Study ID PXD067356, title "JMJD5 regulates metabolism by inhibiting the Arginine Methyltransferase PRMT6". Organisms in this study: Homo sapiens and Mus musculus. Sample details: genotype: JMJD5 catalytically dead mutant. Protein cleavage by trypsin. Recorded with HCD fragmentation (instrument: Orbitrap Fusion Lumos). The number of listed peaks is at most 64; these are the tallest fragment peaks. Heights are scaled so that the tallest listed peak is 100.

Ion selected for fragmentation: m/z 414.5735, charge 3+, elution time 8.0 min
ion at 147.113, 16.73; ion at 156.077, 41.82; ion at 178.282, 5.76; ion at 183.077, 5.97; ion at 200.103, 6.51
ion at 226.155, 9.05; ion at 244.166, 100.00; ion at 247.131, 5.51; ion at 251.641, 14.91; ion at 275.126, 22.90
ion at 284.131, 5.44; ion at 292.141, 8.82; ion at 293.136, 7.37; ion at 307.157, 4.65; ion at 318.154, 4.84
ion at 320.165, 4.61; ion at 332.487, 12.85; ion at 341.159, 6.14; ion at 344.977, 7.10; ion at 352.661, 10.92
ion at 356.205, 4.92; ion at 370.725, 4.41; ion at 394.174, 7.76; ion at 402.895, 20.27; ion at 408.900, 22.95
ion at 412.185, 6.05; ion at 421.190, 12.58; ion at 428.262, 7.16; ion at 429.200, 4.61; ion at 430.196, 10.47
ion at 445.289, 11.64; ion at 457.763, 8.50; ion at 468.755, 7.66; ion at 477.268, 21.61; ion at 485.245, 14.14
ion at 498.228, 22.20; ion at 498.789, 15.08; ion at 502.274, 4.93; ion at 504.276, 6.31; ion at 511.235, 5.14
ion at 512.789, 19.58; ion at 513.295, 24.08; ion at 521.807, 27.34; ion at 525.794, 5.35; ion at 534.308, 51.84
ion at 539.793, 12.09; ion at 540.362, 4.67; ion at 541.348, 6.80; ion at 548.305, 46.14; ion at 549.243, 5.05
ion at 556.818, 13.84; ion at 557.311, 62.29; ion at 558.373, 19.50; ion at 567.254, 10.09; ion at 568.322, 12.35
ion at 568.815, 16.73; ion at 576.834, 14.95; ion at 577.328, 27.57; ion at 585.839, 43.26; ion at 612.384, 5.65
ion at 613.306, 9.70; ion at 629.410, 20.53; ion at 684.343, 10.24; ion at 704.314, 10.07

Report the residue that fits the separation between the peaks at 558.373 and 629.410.
Observed difference: 71.037. Matching residue: alanine (A). Residue mass: 71.037.

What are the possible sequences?
AQREQAIRAAK
Confidence in the match: very high

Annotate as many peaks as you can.
y1: 147.11
y4: 445.29
y5: 558.37
y6: 629.41
y9(2+): 521.81
y10(2+): 585.84
b2: 200.10
b3: 356.21
b4: 485.25
b5: 613.31
b5(2+): 307.16
b6: 684.34
b8(2+): 477.27
b9(2+): 512.79
b10(2+): 548.31
y4-17: 428.26
y5-17: 541.35
y6-17: 612.38
y7-17(2+): 370.73
y9-17(2+): 513.30
y10-18(2+): 576.83
y10-17(2+): 577.33
b2-17: 183.08
b8-17(2+): 468.76
b9-17(2+): 504.28
b10-17(2+): 539.79
prec-17(3+): 408.90

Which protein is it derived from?
Large ribosomal subunit protein eL24 (RPL24, P83731, Homo sapiens), residues 103 to 113.

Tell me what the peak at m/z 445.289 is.
Assignment for m/z 445.289: y4, i.e. the last 4 residues (RAAK), charge 1+.

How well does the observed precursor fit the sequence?
The calculated value is m/z 414.5739, and the resulting error is -1.1 ppm.

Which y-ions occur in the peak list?
y1, y4, y5, y6, y9 and y10.